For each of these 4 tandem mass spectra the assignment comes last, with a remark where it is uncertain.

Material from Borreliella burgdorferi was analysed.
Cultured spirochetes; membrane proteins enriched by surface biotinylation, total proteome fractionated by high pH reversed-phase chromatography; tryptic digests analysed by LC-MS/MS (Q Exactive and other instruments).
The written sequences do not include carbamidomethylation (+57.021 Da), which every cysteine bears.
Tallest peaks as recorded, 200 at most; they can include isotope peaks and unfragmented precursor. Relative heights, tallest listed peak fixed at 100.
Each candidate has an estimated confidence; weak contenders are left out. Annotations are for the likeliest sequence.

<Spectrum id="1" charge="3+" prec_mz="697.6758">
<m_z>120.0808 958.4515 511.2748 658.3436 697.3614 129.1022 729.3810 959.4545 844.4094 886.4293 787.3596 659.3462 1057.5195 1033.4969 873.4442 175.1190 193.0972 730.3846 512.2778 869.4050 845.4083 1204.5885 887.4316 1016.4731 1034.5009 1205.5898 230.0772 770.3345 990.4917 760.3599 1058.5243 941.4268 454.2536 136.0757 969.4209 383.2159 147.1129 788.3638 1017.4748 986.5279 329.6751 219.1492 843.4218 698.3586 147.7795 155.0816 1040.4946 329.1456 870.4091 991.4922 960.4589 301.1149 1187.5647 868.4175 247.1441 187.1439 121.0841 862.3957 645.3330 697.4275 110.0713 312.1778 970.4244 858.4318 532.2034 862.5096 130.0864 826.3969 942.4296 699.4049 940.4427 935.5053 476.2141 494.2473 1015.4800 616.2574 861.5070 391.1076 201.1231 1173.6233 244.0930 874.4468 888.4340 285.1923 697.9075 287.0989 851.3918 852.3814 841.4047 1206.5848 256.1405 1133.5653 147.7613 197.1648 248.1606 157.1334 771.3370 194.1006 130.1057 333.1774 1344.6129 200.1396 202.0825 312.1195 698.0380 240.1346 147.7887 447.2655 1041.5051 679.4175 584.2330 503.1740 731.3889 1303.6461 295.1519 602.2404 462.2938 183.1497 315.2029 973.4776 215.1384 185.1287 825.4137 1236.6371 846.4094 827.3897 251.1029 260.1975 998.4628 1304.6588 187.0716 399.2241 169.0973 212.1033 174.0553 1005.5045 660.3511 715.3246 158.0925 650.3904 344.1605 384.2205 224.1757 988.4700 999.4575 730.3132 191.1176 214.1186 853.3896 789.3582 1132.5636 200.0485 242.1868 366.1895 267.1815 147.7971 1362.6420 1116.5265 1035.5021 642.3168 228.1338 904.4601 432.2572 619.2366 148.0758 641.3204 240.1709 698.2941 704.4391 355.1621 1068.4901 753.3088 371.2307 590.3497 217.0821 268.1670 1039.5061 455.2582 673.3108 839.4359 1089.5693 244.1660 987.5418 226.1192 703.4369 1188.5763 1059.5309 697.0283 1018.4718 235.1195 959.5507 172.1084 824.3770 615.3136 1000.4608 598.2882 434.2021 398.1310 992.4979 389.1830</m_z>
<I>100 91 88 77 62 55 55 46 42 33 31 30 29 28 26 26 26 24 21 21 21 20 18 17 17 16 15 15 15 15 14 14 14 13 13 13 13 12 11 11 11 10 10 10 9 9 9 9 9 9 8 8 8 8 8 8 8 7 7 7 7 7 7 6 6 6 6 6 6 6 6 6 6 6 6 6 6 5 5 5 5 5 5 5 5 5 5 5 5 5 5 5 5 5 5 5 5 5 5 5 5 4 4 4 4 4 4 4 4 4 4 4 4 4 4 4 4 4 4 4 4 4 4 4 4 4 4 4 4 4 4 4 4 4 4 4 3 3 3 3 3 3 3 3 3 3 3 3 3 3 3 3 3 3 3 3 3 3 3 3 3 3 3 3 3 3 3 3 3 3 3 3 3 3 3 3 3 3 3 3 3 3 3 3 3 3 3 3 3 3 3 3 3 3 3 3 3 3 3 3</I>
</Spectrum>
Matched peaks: -
Match: unknown

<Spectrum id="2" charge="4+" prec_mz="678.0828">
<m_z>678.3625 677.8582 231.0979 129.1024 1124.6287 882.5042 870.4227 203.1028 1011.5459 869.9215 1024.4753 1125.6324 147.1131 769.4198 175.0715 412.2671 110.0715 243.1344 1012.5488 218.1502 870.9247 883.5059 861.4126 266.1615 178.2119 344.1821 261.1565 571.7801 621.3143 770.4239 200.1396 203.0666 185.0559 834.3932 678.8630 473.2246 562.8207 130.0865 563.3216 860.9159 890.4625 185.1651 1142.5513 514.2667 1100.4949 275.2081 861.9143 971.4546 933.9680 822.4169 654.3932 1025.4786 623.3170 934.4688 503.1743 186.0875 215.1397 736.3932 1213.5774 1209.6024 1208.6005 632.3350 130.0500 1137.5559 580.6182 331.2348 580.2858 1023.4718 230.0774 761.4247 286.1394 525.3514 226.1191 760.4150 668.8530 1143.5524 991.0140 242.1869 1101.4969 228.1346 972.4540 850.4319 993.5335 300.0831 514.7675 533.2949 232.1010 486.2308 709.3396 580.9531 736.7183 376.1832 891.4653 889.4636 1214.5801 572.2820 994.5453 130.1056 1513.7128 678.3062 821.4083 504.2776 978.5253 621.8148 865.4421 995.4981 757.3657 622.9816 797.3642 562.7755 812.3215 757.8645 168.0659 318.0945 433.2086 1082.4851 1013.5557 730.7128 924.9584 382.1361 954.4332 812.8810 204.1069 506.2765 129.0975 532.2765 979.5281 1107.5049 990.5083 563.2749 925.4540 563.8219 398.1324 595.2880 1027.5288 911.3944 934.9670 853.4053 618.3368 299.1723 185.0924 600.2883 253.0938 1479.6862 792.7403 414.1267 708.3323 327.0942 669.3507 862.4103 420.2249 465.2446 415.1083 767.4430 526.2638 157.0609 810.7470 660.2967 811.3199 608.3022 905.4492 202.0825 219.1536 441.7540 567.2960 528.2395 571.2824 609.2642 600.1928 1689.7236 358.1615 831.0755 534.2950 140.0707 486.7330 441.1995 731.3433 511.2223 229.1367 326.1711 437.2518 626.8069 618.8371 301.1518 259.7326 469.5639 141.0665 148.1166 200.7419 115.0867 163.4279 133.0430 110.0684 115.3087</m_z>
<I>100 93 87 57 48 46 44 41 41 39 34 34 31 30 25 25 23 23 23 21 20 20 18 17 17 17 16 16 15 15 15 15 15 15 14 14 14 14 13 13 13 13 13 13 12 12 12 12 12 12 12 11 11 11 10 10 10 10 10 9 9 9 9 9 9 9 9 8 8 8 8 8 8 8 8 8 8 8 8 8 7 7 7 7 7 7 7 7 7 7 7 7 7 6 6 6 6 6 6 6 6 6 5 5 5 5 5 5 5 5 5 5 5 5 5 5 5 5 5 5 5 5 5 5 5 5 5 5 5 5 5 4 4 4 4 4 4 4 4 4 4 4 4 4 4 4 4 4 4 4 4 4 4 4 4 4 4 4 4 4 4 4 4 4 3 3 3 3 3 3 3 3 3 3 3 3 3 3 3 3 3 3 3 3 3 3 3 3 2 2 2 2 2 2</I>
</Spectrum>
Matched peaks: 147.1131 -> y(1), 261.1565 -> y(2), 376.1832 -> y(3), 504.2776 -> y(4), 632.3350 -> y(5), 834.3932 -> y(7), 1100.4949 -> y(9), 1213.5774 -> y(10), 1513.7128 -> y(13), 757.3657 -> y(13) 2+, 821.4083 -> y(14) 2+, 580.2858 -> y(15) 3+, 933.9680 -> y(16) 2+, 622.9816 -> y(16) 3+, 990.5083 -> y(17) 2+, 736.3932 -> y(19) 3+, 865.4421 -> y(23) 3+, 203.0666 -> b(2), 318.0945 -> b(3), 503.1743 -> b(5), 869.9215 -> b(16) 2+, 129.1024 -> y(1)-H2O, 130.0865 -> y(1)-NH3, 1082.4851 -> y(9)-H2O, 812.8810 -> y(14)-NH3 2+, 924.9584 -> y(16)-H2O 2+, 185.0559 -> b(2)-H2O, 300.0831 -> b(3)-H2O, 414.1267 -> b(4)-H2O, 415.1083 -> b(4)-NH3, 600.1928 -> b(6)-NH3, 526.2638 -> b(10)-NH3 2+, 1479.6862 -> b(14)-NH3, 860.9159 -> b(16)-H2O 2+, 861.4126 -> b(16)-NH3 2+, 175.0715 -> a(2), 299.1723 -> int ANI, 301.1518 -> int SNV, 486.2308 -> int QKDN, 110.0715 -> imm H, 130.1056 -> y(1)-H2O isotope, 148.1166 -> y(1) isotope, 580.6182 -> y(15) 3+ isotope, 580.9531 -> y(15) 3+ 2nd isotope, 623.3170 -> y(16) 3+ isotope, 736.7183 -> y(19) 3+ isotope, 757.8645 -> y(13) 2+ isotope, 861.9143 -> b(16)-NH3 2+ isotope, 862.4103 -> b(16)-NH3 2+ 2nd isotope, 870.4227 -> b(16) 2+ isotope, 870.9247 -> b(16) 2+ 2nd isotope, 925.4540 -> y(16)-H2O 2+ isotope, 934.4688 -> y(16) 2+ isotope, 934.9670 -> y(16) 2+ 2nd isotope, 991.0140 -> y(17) 2+ isotope, 1101.4969 -> y(9) isotope, 1214.5801 -> y(10) isotope
Match: DSN[+0.9840]NANILKPQSNVLEHSDQKDNK, very likely; alternatively DSNN[+0.9840]ANILKPQSNVLEHSDQKDNK, long shot
The site of the modification is ambiguous.
Cleavages seen: 18 of 23 | Residues the ladder does not order: N4-A5, N6-I7, S12-V14, S18-D19

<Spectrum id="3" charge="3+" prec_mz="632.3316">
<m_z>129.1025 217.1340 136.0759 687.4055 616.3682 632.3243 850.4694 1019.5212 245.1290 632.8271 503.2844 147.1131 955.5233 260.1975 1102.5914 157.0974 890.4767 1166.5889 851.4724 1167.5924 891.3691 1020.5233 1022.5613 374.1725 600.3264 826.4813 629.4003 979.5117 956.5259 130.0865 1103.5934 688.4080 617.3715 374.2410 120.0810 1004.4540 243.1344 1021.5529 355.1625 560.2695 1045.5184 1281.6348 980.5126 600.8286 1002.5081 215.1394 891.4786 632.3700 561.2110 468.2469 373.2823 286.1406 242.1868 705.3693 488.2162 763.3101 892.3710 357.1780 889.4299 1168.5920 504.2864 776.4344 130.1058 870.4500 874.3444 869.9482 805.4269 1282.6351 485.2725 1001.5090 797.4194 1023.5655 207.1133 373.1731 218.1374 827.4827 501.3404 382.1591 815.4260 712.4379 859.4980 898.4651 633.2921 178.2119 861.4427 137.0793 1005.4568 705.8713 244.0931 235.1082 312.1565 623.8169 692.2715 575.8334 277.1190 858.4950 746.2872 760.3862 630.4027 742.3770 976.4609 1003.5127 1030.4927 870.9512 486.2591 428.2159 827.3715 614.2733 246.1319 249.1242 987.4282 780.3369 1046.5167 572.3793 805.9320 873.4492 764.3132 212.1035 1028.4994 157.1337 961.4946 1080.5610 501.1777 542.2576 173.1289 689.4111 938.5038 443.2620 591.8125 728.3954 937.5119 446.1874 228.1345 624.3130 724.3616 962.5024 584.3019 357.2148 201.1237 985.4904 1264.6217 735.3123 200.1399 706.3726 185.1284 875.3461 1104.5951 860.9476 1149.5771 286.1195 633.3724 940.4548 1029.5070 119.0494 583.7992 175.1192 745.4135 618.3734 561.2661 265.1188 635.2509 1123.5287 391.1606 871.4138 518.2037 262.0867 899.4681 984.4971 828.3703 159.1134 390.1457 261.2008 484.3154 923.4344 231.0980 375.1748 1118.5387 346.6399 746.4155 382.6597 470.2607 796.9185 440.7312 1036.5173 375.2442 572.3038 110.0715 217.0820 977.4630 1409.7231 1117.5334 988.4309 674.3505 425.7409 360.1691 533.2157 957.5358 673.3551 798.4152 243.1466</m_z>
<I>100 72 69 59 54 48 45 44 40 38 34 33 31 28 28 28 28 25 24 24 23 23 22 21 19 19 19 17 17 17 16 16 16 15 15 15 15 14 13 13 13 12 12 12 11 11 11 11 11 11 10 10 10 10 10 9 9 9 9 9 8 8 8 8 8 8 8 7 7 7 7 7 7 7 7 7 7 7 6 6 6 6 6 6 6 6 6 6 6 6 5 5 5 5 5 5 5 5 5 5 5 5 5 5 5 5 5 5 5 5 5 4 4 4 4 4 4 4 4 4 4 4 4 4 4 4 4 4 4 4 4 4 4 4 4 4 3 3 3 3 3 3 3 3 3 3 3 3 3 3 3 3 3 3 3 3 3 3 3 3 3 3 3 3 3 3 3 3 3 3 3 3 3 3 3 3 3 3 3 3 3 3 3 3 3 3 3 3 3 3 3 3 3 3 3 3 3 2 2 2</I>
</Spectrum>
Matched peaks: 147.1131 -> y(1), 260.1975 -> y(2), 374.2410 -> y(3), 503.2844 -> y(4), 616.3682 -> y(5), 687.4055 -> y(6), 850.4694 -> y(7), 425.7409 -> y(7) 2+, 979.5117 -> y(8), 1080.5610 -> y(9), 584.3019 -> y(10) 2+, 1281.6348 -> y(11), 1409.7231 -> y(12), 705.3693 -> y(12) 2+, 805.4269 -> y(14) 2+, 869.9482 -> y(15) 2+, 129.1025 -> y(1)-H2O, 130.0865 -> y(1)-NH3, 242.1868 -> y(2)-H2O, 357.2148 -> y(3)-NH3, 485.2725 -> y(4)-H2O, 486.2591 -> y(4)-NH3, 961.4946 -> y(8)-H2O, 1149.5771 -> y(10)-H2O, 796.9185 -> y(14)-NH3 2+, 860.9476 -> y(15)-H2O 2+, 861.4427 -> y(15)-NH3 2+, 357.1780 -> int IEN, 428.2159 -> int AIEN, 443.2620 -> int SIKN, 470.2607 -> int IENL, 136.0759 -> imm Y, 130.1058 -> y(1)-H2O isotope, 137.0793 -> imm Y isotope, 261.2008 -> y(2) isotope, 375.2442 -> y(3) isotope, 504.2864 -> y(4) isotope, 617.3715 -> y(5) isotope, 618.3734 -> y(5) 2nd isotope, 688.4080 -> y(6) isotope, 689.4111 -> y(6) 2nd isotope, 705.8713 -> y(12) 2+ isotope, 706.3726 -> y(12) 2+ 2nd isotope, 797.4194 -> y(14)-NH3 2+ isotope, 805.9320 -> y(14) 2+ isotope, 851.4724 -> y(7) isotope, 870.4500 -> y(15) 2+ isotope, 870.9512 -> y(15) 2+ 2nd isotope, 962.5024 -> y(8)-H2O isotope, 980.5126 -> y(8) isotope, 1282.6351 -> y(11) isotope
Match: [+42.0106]-LESIKNSTEYAIENLK as its M+1 isotope, near certain
Cleavages seen: 14 of 15 | Residues the ladder does not order: S3-I4

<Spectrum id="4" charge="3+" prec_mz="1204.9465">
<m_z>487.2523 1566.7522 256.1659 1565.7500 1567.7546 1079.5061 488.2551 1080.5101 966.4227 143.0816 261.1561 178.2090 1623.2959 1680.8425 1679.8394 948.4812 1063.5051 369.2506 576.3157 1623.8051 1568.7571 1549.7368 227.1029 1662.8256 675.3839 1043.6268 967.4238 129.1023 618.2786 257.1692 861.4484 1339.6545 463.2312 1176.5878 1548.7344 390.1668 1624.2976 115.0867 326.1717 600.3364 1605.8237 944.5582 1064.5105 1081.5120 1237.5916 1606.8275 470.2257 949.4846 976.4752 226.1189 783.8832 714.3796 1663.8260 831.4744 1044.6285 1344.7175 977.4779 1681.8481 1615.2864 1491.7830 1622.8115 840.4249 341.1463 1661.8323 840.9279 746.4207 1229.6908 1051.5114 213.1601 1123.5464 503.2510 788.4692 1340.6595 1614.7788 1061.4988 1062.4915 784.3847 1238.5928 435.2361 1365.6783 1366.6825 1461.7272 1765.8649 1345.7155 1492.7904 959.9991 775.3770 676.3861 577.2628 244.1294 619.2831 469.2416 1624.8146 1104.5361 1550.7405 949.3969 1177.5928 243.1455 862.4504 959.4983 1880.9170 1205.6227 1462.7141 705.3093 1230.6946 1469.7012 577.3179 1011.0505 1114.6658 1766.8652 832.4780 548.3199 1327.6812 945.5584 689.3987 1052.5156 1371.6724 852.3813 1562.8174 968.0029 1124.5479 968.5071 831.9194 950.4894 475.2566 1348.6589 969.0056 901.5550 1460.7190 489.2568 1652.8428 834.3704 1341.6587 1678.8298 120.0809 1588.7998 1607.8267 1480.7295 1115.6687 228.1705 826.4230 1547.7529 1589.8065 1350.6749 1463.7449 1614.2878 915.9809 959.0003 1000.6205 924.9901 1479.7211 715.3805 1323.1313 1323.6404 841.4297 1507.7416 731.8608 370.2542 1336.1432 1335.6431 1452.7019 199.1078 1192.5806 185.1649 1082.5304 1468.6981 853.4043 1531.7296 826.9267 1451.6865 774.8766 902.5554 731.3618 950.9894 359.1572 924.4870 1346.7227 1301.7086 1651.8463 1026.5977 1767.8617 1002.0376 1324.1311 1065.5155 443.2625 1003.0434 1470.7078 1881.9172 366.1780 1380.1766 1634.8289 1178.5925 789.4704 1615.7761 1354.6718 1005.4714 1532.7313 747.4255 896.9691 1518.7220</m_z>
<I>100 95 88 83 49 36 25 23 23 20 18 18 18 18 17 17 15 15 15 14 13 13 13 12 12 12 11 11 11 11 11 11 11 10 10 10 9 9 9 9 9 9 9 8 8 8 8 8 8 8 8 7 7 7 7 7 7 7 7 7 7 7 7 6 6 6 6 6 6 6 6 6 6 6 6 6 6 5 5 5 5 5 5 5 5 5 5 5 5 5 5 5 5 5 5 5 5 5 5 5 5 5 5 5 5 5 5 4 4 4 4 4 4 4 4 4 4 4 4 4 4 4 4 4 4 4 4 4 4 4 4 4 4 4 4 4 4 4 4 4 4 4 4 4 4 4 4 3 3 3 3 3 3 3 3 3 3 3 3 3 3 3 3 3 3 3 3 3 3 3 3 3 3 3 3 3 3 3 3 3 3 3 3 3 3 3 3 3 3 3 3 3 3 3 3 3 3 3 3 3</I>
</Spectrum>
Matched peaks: 261.1561 -> y(2), 487.2523 -> y(4), 244.1294 -> y(4) 2+, 600.3364 -> y(5), 714.3796 -> y(6), 861.4484 -> y(7), 948.4812 -> y(8), 1063.5051 -> y(9), 1176.5878 -> y(10), 1339.6545 -> y(11), 1468.6981 -> y(12), 1565.7500 -> y(13), 1678.8298 -> y(14), 1765.8649 -> y(15), 1335.6431 -> y(23) 2+, 1460.7190 -> y(25) 2+, 1623.2959 -> y(28) 2+, 1082.5304 -> y(28) 3+, 1679.8394 -> y(29) 2+, 1605.8237 -> b(14), 924.4870 -> b(16) 2+, 968.0029 -> b(17) 2+, 129.1023 -> y(1)-H2O, 243.1455 -> y(2)-H2O, 469.2416 -> y(4)-H2O, 470.2257 -> y(4)-NH3, 1451.6865 -> y(12)-NH3, 1547.7529 -> y(13)-H2O, 1548.7344 -> y(13)-NH3, 1614.2878 -> y(28)-H2O 2+, 1588.7998 -> b(14)-NH3, 959.0003 -> b(17)-H2O 2+, 326.1717 -> int PLD, 341.1463 -> int PEN, 366.1780 -> int LDH, 390.1668 -> int PEY, 443.2625 -> int KNSI, 463.2312 -> int PLDH, 503.2510 -> int IPEY, 576.3157 -> int PLDHI, 618.2786 -> int PEYID, 675.3839 -> int PLDHIV, 705.3093 -> int PEYIDS, 120.0809 -> imm F, 488.2551 -> y(4) isotope, 489.2568 -> y(4) 2nd isotope, 577.3179 -> int PLDHI isotope, 619.2831 -> int PEYID isotope, 676.3861 -> int PLDHIV isotope, 715.3805 -> y(6) isotope, 862.4504 -> y(7) isotope, 924.9901 -> b(16) 2+ isotope, 949.4846 -> y(8) isotope, 950.4894 -> y(8) 2nd isotope, 959.4983 -> b(17)-H2O 2+ isotope, 959.9991 -> b(17)-H2O 2+ 2nd isotope, 968.5071 -> b(17) 2+ isotope, 969.0056 -> b(17) 2+ 2nd isotope, 1064.5105 -> y(9) isotope, 1065.5155 -> y(9) 2nd isotope, 1177.5928 -> y(10) isotope, 1178.5925 -> y(10) 2nd isotope, 1336.1432 -> y(23) 2+ isotope, 1340.6595 -> y(11) isotope, 1341.6587 -> y(11) 2nd isotope, 1452.7019 -> y(12)-NH3 isotope, 1469.7012 -> y(12) isotope, 1470.7078 -> y(12) 2nd isotope, 1549.7368 -> y(13)-NH3 isotope, 1550.7405 -> y(13)-NH3 2nd isotope, 1566.7522 -> y(13) isotope, 1567.7546 -> y(13) 2nd isotope, 1568.7571 -> y(13) 3rd isotope, 1589.8065 -> b(14)-NH3 isotope, 1606.8275 -> b(14) isotope, 1607.8267 -> b(14) 2nd isotope, 1614.7788 -> y(28)-H2O 2+ isotope, 1615.2864 -> y(28)-H2O 2+ 2nd isotope, 1615.7761 -> y(28)-H2O 2+ 3rd isotope, 1623.8051 -> y(28) 2+ isotope, 1624.2976 -> y(28) 2+ 2nd isotope, 1624.8146 -> y(28) 2+ 3rd isotope, 1766.8652 -> y(15) isotope, 1767.8617 -> y(15) 2nd isotope
Match: [+42.0106]-VILPLDHIVADDFN[+0.9840]KNSIPEYIDSFNIPENK, toss-up; alternatively [+42.0106]-VILPLDHIVADDFNKN[+0.9840]SIPEYIDSFNIPENK, long shot
The site of the modification is ambiguous.